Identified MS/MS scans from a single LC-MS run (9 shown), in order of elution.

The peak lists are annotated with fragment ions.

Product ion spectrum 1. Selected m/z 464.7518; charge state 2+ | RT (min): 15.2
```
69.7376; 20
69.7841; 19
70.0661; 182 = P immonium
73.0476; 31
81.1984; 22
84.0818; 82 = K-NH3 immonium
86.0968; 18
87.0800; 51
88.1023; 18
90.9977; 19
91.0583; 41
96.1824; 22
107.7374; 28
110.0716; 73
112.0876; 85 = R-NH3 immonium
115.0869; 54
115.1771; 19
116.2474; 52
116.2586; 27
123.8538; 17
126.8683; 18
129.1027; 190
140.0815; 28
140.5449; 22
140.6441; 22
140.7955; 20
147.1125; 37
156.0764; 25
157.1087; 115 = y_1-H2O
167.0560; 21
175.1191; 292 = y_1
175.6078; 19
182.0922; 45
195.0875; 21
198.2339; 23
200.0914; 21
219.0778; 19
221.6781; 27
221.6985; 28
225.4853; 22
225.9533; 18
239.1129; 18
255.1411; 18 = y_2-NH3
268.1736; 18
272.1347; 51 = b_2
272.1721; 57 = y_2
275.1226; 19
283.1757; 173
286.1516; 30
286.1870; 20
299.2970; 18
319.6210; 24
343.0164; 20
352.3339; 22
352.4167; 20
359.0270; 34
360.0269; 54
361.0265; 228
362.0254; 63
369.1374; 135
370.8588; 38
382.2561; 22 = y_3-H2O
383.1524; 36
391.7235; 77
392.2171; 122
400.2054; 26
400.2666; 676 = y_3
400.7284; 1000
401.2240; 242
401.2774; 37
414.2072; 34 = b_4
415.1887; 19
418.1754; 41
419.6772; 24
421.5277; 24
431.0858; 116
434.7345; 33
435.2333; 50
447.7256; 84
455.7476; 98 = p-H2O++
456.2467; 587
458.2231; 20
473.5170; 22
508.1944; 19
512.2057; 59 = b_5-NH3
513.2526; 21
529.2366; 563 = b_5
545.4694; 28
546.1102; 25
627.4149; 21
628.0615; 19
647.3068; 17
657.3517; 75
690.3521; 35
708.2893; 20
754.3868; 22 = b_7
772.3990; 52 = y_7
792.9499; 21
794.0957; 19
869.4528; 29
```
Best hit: RDAADKPR
Conf.: near certain, 99%
Elemental formula: C37H65N15O13; Theoretical neutral mass: 927.4886 Da; Protein: Chromobox protein homolog 3 (CBX3, Q13185); Order taken from the database: none

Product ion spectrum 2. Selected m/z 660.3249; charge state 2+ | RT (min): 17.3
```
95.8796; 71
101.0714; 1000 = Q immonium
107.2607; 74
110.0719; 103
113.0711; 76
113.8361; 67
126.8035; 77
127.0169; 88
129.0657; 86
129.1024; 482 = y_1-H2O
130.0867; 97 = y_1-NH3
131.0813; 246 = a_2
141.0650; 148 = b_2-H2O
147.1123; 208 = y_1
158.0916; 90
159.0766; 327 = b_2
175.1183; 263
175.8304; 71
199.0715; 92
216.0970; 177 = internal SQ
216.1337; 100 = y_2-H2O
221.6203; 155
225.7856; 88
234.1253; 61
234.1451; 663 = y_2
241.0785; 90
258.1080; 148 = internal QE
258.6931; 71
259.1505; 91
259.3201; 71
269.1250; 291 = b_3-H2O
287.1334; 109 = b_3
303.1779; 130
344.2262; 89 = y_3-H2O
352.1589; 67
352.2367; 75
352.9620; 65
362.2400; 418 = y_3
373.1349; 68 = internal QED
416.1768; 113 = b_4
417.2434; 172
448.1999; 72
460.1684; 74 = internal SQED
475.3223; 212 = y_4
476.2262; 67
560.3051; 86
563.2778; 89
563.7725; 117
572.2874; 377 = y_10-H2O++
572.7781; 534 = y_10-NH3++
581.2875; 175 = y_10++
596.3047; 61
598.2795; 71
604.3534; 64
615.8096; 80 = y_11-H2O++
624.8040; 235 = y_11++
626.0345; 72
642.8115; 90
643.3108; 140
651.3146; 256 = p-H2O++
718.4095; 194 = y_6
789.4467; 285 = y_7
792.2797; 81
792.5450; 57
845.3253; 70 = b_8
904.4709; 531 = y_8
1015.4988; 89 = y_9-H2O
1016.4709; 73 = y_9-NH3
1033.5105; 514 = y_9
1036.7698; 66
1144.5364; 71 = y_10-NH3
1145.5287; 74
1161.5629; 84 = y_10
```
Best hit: ASQEDANEIKSK
Conf.: near certain, 99%
Elemental formula: C53H90N16O23; Theoretical neutral mass: 1318.6365 Da; Protein: E3 ubiquitin-protein ligase BRE1A (RNF20, Q5VTR2); Order taken from the database: N7-E8

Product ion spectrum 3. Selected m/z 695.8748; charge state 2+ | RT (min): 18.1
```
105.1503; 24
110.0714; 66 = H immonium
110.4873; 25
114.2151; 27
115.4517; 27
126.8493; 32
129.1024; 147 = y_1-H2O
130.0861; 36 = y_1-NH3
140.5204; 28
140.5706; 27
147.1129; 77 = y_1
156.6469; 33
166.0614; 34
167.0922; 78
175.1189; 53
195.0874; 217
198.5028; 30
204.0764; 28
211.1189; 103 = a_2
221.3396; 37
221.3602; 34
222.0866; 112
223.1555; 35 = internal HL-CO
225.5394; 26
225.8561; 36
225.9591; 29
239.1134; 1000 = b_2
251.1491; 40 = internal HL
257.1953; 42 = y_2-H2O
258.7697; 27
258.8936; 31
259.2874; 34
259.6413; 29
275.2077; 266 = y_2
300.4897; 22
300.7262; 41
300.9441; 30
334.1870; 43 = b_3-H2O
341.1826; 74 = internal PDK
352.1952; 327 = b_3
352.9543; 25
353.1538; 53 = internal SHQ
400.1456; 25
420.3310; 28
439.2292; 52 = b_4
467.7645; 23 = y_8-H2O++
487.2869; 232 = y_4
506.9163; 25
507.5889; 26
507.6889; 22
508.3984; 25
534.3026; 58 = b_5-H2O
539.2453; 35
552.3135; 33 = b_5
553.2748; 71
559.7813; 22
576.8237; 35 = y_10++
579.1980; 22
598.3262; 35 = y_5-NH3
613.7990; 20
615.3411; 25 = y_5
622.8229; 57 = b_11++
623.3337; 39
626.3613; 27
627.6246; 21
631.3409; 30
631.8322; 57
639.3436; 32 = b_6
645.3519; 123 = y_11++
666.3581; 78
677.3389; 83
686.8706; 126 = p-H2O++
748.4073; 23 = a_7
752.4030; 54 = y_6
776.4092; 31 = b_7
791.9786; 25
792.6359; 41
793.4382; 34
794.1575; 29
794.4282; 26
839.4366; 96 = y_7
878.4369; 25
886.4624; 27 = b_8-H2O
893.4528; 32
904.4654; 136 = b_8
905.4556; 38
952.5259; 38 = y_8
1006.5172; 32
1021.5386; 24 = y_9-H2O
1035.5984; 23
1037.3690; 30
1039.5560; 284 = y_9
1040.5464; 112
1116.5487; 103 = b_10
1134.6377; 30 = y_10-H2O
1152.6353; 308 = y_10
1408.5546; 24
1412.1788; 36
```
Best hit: THLSLSHQPDKK
Conf.: near certain, 99%
Elemental formula: C60H99N19O19; Theoretical neutral mass: 1389.7365 Da; Protein: Monofunctional C1-tetrahydrofolate synthase, mitochondrial (MTHFD1L, Q6UB35); Order taken from the database: P9-D10

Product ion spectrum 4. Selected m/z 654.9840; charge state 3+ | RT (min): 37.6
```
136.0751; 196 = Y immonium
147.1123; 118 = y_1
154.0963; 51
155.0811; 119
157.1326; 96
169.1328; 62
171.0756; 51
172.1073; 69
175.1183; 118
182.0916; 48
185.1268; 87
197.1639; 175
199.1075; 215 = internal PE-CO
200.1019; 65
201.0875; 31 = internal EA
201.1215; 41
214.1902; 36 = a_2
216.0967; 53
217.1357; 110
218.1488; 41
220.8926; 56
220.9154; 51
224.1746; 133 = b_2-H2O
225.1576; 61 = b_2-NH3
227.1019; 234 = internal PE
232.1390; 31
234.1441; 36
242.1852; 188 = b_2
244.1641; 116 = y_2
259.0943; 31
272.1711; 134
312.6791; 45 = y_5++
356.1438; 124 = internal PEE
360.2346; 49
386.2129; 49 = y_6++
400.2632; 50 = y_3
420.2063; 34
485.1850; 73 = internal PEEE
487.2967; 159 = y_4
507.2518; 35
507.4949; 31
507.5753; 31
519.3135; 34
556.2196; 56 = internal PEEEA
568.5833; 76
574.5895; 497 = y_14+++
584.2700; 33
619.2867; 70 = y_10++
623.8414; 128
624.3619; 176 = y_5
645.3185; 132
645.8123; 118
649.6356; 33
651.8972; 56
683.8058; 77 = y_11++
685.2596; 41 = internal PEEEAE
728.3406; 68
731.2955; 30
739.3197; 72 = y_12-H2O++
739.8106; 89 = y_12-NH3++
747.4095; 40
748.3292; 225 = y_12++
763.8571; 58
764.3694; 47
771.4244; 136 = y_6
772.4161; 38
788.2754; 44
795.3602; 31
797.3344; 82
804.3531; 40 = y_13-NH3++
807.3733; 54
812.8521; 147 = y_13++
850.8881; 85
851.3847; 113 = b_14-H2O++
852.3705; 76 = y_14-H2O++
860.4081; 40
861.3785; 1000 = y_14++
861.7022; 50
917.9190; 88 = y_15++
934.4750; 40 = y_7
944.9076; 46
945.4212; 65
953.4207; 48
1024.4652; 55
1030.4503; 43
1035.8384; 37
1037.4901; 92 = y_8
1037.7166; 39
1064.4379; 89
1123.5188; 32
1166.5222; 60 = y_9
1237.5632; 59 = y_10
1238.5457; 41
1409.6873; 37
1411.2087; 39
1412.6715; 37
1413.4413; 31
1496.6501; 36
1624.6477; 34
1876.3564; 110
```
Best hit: KLPEEEAECYFHSRPK
Conf.: near certain, 99%
Elemental formula: C87H131N23O27S; Theoretical neutral mass: 1961.9305 Da; Protein: Pyridoxine-5'-phosphate oxidase (PNPO, Q9NVS9); Order taken from the database: none

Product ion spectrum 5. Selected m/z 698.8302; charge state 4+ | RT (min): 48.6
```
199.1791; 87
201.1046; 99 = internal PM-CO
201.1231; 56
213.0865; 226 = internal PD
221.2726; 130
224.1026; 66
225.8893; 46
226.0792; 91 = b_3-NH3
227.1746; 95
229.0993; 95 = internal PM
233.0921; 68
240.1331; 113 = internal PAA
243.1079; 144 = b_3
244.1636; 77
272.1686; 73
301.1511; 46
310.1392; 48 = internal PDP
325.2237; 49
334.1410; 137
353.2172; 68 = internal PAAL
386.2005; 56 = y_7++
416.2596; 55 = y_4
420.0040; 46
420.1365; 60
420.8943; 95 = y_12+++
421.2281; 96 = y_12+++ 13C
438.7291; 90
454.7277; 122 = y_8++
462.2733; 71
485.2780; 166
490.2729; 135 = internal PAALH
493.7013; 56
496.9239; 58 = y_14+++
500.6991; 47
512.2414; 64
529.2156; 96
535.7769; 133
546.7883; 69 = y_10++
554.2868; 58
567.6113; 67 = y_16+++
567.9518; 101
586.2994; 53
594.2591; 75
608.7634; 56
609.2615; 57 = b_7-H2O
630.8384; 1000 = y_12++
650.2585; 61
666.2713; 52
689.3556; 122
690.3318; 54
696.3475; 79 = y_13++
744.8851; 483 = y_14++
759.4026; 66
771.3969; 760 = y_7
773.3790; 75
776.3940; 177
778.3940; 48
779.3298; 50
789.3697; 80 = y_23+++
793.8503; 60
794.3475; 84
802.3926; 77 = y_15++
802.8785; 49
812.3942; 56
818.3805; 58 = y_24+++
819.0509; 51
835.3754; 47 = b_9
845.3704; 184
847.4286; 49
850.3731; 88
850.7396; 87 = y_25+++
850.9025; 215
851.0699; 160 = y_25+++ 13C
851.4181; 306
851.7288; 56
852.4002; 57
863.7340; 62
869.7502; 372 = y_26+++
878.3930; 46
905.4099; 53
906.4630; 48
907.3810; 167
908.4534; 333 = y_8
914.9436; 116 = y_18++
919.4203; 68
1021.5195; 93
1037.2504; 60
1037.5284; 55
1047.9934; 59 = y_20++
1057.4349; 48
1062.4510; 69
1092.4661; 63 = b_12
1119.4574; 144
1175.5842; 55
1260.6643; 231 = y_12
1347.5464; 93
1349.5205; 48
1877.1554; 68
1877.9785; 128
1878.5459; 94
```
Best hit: GQGPSAEAHEGAPDPMPAALHPEEVAAR
Conf.: near certain, 99%
Elemental formula: C118H182N36O41S; Theoretical neutral mass: 2791.2984 Da; Protein: Ribonucleoprotein PTB-binding 2 (RAVER2, Q9HCJ3); Order taken from the database: G1-Q2, A6-A8, G11-A12, P17-A18, A19-L20, P22-E24, V25-R28

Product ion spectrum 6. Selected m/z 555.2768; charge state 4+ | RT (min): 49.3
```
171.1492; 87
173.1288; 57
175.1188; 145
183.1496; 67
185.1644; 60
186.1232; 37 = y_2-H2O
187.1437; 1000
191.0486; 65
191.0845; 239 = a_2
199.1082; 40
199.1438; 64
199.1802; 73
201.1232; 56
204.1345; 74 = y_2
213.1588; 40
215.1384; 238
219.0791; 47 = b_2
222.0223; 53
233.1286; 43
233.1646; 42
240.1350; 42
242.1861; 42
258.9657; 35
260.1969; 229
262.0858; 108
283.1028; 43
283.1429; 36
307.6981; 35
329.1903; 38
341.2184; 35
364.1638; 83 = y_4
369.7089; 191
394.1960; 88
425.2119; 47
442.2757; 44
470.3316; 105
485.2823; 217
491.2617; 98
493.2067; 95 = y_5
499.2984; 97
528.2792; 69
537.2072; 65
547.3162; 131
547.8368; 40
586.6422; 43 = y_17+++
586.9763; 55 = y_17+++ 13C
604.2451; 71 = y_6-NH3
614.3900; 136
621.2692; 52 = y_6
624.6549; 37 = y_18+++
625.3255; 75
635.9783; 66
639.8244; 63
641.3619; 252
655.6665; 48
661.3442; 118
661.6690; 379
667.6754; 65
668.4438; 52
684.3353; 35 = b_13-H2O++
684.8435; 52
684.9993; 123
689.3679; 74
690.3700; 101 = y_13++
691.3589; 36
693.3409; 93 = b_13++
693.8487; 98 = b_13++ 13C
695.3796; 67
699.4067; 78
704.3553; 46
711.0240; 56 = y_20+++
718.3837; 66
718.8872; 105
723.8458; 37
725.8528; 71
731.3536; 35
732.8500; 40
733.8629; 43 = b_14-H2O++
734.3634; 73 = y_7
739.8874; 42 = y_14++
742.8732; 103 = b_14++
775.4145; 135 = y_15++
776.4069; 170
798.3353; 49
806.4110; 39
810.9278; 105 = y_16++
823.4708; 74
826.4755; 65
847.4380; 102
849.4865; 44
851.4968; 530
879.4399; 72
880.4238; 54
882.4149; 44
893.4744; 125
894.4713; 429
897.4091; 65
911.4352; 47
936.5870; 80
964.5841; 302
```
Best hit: SMQNHAAVFRVGSVLQEGCGK
Conf.: near certain, 99%
Elemental formula: C93H152N30O29S2; Theoretical neutral mass: 2217.0783 Da; Protein: Succinate dehydrogenase [ubiquinone] flavoprotein subunit, mitochondrial (SDHA, P31040); Order taken from the database: F9-S13, G18-C19, G20-K21

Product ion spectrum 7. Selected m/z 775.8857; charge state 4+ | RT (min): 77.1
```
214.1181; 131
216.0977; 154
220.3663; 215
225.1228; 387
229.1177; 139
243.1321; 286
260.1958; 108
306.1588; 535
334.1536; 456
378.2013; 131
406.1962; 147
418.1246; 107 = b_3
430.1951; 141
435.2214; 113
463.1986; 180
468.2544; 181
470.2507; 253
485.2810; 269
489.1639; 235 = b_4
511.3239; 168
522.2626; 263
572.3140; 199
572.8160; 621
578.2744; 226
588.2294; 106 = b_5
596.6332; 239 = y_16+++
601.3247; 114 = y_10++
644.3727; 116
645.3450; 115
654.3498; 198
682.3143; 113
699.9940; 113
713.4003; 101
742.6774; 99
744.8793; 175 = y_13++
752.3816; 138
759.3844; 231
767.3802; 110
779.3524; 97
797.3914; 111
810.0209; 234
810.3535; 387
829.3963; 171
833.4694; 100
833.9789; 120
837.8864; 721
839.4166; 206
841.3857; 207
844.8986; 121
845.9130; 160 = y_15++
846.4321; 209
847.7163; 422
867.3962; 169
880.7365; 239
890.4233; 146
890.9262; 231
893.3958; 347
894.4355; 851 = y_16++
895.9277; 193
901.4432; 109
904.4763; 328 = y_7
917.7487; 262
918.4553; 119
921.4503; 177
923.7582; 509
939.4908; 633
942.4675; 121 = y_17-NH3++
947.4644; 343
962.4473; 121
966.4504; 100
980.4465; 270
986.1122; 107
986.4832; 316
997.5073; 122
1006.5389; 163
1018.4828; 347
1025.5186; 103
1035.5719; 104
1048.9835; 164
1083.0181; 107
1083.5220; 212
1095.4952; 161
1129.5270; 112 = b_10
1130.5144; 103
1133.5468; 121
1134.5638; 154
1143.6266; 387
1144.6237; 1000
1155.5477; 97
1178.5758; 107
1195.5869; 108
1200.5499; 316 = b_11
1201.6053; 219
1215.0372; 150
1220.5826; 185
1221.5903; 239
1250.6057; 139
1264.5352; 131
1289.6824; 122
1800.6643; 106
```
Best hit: (ac)-MDEAVGDLKQALPCVAESPTVHVEVHQR
Conf.: very likely, 90%
Elemental formula: C132H214N38O44S2; Theoretical neutral mass: 3099.5118 Da; Protein: Pachytene checkpoint protein 2 homolog (TRIP13, Q15645); Order taken from the database: M1-E3, G6-Q10, C14-V15, A16-S18, P19-V21, H22-R28

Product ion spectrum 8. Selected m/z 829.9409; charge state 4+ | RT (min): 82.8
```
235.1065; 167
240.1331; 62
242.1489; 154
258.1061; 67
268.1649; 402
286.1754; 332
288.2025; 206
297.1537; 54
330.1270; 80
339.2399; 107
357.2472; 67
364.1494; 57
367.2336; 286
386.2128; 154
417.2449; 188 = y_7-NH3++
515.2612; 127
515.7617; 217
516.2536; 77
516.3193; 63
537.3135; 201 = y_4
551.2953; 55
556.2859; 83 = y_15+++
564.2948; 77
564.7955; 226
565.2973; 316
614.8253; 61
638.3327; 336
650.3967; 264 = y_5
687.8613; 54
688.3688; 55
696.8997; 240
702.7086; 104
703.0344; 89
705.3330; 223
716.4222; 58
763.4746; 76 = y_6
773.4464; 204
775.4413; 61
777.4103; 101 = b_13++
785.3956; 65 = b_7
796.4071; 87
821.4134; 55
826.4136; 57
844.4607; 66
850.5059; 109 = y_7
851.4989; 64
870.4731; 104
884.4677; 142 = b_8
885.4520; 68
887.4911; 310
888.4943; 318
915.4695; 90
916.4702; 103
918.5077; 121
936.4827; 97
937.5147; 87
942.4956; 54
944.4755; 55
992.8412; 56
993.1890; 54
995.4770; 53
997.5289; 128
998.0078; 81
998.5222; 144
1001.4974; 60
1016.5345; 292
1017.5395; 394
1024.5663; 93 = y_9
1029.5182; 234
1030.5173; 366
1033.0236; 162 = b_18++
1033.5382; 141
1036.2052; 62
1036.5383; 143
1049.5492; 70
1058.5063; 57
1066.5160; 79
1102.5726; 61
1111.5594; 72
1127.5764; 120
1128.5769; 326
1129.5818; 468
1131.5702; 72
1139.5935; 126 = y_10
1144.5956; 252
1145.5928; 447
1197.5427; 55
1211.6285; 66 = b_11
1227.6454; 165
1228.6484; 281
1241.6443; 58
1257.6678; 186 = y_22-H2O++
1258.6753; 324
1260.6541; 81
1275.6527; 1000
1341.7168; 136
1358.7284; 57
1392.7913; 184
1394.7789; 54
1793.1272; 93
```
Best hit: VLEKDAEVIVDWRPLDDALDSSSILYARK
Conf.: very likely, 90%
Elemental formula: C148H238N38O48; Theoretical neutral mass: 3315.7351 Da; Protein: TBC1 domain family member 15 (TBC1D15, Q8TC07); Order taken from the database: V1-E7, I9-D11, W12-R13, L15-A18, Y26-K29
Likely interfering peptide: SVYAHFPINVVIQENGSLVEIR (3+, m/z 828.78): y_2 288.2025, b_6 705.3330, y_6 716.4222, y_7 773.4464, y_8 887.4911, b_10 1128.5769, b_11 1227.6454

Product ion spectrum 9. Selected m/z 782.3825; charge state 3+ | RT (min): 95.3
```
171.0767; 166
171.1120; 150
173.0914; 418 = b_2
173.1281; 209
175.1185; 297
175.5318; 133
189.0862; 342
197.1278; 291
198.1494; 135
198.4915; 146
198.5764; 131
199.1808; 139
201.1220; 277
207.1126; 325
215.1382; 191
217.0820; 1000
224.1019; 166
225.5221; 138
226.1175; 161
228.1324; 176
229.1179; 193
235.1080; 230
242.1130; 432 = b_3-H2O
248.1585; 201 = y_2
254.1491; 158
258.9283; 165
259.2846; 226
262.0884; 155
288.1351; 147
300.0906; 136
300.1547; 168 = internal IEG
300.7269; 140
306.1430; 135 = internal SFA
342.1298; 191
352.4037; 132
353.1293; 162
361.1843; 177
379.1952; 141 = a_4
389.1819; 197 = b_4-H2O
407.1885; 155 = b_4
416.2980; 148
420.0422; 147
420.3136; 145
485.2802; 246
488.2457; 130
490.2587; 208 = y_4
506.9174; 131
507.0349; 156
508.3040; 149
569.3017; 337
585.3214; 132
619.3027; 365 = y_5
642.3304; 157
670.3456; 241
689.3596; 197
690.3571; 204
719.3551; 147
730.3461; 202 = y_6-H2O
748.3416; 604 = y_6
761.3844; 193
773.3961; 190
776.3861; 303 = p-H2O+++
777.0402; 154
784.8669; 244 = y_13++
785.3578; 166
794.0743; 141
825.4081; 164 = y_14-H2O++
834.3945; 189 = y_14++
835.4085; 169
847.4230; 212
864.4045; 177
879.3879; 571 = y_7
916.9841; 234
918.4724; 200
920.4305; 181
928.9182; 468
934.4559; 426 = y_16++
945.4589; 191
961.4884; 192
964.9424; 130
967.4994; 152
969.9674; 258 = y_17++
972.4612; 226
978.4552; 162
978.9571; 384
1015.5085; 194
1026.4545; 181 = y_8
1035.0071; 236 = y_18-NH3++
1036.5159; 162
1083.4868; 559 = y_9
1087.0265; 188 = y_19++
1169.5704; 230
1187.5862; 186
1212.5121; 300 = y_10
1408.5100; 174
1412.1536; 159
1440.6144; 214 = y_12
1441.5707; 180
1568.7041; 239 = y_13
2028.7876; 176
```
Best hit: ATSFATVVKDIEGFMEENQTK
Conf.: near certain, 99%
Elemental formula: C102H161N25O36S; Theoretical neutral mass: 2344.1257 Da; Protein: Microtubule-actin cross-linking factor 1, isoforms 1/2/3/4/5 (MACF1, Q9UPN3); Order taken from the database: A1-T2, S3-F4, T6-V7, D10-I11, N18-Q19, T20-K21

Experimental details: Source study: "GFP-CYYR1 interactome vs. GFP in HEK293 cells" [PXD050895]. Organism of origin: Homo sapiens. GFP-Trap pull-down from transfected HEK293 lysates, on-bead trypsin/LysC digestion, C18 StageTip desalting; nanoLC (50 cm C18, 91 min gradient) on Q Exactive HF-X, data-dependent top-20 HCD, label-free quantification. The sample: strain: HEK293; material: cell lysate; extract: GFP-Trap affinity pull-down. The proteins underwent trypsin digestion. The instrument in this experiment was Q Exactive HF-X; ions were fragmented by HCD.